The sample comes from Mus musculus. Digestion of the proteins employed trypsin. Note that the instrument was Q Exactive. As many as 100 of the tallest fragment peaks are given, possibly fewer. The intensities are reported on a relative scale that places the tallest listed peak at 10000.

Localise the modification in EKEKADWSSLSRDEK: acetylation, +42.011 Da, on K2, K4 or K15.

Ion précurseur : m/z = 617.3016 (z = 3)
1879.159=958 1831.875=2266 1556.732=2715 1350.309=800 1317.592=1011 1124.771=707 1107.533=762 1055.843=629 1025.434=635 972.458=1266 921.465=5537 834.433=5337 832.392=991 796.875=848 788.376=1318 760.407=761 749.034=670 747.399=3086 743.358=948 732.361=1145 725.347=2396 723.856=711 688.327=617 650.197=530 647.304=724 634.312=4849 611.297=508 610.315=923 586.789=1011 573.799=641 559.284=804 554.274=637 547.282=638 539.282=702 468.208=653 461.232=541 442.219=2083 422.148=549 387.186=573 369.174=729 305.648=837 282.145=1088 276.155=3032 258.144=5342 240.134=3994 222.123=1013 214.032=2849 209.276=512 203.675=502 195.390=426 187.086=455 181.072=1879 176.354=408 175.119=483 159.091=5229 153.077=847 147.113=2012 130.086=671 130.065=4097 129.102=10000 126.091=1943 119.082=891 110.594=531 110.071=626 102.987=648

Compatible with b3 at 387.186, y12^2+ at 732.361 and y13^2+ at 796.875: K4. Not compatible: K2. A fit to y5 at 634.312, y7 at 834.433 and y8 at 921.465 is obtained with K4 and not with K15. Position of the modification: K4. Written out: EKEK(ac)ADWSSLSRDEK.

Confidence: 0.99
Fragment annotation: 126.091 (immonium K(ac)-NH3), 129.102 (y1-H2O), 130.086 (y1-NH3), 147.113 (y1), 159.091 (immonium W), 240.134 (b2-H2O), 258.144 (b2), 276.155 (y2), 369.174 (b3-H2O), 387.186 (b3), 461.232 (y8^2+), 539.282 (b4-H2O), 547.282 (y4), 554.274 (y9^2+), 610.315 (b5-H2O), 611.297 (precursor-H2O^3+), 634.312 (y5), 647.304 (y11^2+), 723.856 (y12-NH3^2+), 725.347 (b6-H2O), 732.361 (y12^2+), 743.358 (b6), 747.399 (y6), 788.376 (y13-NH3^2+), 796.875 (y13^2+), 834.433 (y7), 921.465 (y8), 1107.533 (y9), 1556.732 (b13-H2O)